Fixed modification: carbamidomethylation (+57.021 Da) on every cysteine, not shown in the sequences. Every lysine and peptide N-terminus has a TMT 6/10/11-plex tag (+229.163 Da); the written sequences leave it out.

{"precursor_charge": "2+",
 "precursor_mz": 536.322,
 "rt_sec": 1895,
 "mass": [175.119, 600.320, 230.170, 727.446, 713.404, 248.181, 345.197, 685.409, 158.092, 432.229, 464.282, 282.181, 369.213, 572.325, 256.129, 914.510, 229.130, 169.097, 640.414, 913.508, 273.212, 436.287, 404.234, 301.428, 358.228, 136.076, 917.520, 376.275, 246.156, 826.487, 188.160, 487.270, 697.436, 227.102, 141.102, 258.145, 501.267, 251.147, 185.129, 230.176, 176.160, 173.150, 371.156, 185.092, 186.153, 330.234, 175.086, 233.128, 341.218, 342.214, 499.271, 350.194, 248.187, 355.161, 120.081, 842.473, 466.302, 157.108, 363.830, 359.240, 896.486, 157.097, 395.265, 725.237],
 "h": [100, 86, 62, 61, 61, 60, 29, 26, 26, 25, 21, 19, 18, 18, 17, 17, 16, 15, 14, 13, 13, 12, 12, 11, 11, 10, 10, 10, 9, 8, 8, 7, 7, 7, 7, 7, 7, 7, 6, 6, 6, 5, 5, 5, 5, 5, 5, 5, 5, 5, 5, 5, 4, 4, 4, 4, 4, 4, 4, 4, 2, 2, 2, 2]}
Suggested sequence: DSPALIAR, secure
Modified residues: only the fixed ones | Molecular formula: C44[13C]4H83N12[15N]O14 | Bond coverage: 6 of 7 | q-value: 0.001 | Taxon: Mus musculus
Assignments: 141.102 internal PA-CO | 157.097 internal SP-CO | 157.108 y1-H2O+ | 158.092 y1-NH3+ | 169.097 internal PA | 175.119 y1+ | 185.092 internal SP | 185.129 internal AL | 229.130 y2-NH3+ | 230.170 cleaved tag | 246.156 y2+ | 256.129 internal SPA | 282.181 internal PAL | 342.214 y3-NH3+ | 345.197 b1+ | 359.240 y3+ | 369.213 internal SPAL | 395.265 internal PALI | 404.234 a2+ | 432.229 b2+ | 466.302 internal PALIA | 572.325 a4+ | 600.320 b4+ | 640.414 y6+ | 685.409 a5+ | 713.404 b5+ | 727.446 y7+ | 826.487 b6+

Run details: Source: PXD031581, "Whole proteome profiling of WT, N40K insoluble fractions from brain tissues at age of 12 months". Sample: Mus musculus. Sample details: run type: fraction series; material: hippocampus; time: 12 months of age; extract: RIPA-insoluble fraction (8 M urea, 2% SDS); tmt mix: wild type and N40K transgenic; fraction: 33. The protease here was trypsin. Instrument and fragmentation method: Q Exactive HF, HCD.